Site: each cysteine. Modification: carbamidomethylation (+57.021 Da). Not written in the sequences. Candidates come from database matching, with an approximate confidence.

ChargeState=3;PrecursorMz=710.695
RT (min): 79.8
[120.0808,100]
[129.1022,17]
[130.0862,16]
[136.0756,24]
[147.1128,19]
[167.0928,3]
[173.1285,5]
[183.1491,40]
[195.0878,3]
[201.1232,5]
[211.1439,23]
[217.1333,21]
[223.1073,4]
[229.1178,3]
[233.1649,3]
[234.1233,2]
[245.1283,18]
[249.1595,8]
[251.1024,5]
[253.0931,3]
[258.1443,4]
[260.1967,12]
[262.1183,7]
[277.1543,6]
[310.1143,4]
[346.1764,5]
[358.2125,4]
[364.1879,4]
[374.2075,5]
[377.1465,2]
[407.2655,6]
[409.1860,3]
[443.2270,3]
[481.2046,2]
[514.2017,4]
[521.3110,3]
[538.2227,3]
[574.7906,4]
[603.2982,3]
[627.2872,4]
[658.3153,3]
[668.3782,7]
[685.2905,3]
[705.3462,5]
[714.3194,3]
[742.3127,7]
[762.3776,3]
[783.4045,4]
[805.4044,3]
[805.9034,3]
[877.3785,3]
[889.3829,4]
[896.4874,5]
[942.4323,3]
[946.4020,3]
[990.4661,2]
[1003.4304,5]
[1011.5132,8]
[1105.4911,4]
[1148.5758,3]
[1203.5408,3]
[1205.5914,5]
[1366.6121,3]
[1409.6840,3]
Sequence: FPLYSLGFGHDLDFNFLK, probability 99%
Calculated monoisotopic mass: 2129.0622 Da; Bonds covered: 14 of 17; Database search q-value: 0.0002; Neutral mass: 2129.063 Da; Stretches of unproven order: F1-P2, S5-L6, G7-F8
Matched peaks:
120.08 → imm(F)
129.10 → y1-H2O
130.09 → y1-NH3
136.08 → imm(Y)
147.11 → y1
167.09 → internal-GH-CO
173.13 → internal-SL-CO
183.15 → internal-PL-CO
195.09 → internal-GH
201.12 → internal-SL
211.14 → internal-PL
217.13 → a2
223.11 → internal-YS-CO
229.12 → internal-DL
234.12 → internal-FN-CO
245.13 → b2
249.16 → internal-LY-CO
251.10 → internal-YS
253.09 → internal-HD
258.14 → internal-SLG
260.20 → y2
262.12 → internal-FN
277.15 → internal-LY
310.11 → internal-GHD
346.18 → internal-LYS-H2O
358.21 → b3
364.19 → internal-LYS
374.21 → internal-PLY
377.15 → internal-DFN
407.27 → y3
409.19 → internal-FNF
481.20 → internal-HDLD
521.31 → y4
574.79 → y9 2+
603.30 → y10 2+
668.38 → y5
705.35 → y12 2+
783.40 → y6
805.40 → y14 2+
805.90 → y14 2+ 13C
896.49 → y7
1011.51 → y8
1148.58 → y9
1205.59 → y10
1409.68 → y12

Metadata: Cleaved with trypsin. The measurements were made on Q Exactive.